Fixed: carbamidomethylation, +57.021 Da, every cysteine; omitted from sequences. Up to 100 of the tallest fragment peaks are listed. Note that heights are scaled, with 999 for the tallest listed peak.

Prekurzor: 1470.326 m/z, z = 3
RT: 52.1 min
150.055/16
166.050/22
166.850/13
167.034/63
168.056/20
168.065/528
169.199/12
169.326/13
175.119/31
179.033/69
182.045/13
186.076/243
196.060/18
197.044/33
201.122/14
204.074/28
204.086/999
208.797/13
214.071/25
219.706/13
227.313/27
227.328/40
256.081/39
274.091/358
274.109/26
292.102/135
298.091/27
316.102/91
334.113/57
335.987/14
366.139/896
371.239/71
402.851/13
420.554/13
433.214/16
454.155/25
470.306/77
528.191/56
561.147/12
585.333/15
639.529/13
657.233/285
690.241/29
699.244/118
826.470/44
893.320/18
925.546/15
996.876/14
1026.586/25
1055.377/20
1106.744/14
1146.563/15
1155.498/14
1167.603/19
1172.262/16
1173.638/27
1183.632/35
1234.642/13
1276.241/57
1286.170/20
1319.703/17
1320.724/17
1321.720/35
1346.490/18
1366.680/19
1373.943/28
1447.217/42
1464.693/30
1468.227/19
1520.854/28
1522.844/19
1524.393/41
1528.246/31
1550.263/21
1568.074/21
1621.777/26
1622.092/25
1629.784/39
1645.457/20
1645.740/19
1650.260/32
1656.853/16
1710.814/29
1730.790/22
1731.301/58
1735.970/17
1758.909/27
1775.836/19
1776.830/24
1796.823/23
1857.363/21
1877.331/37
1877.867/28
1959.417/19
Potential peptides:
#1 VSN(HexNAc5Hex4NeuAc2)QTLSLFFTVLQDVPVR, probability 90%
Elemental formula: C185H298N32O90 | Intensity explained: 67% | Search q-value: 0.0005 | Neutral mass: 4407.956 Da
Fragment annotation: 168.065 ox HexNAc-2H2O | 175.119 y1+ | 186.076 ox HexNAc-H2O | 201.122 int. LS | 204.086 ox HexNAc | 274.091 ox NeuAc-H2O | 292.102 ox NeuAc | 366.139 ox HexHexNAc | 371.239 y3+ | 470.306 y4+ | 528.191 ox Hex2HexNAc | 585.333 y5+ | 657.233 ox HexHexNAcNeuAc | 826.470 y7+ | 925.546 y8+ | 1026.586 y9+ | 1183.632 Y1++ | 1319.703 b12-H2O+ | 1320.724 y11+ | 1447.217 Y4++ | 1520.854 y13+ | 1528.246 Y5++

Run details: Experimental condition: material: plasma. Peptides were produced with trypsin as the protease. Ions fragmented via HCD.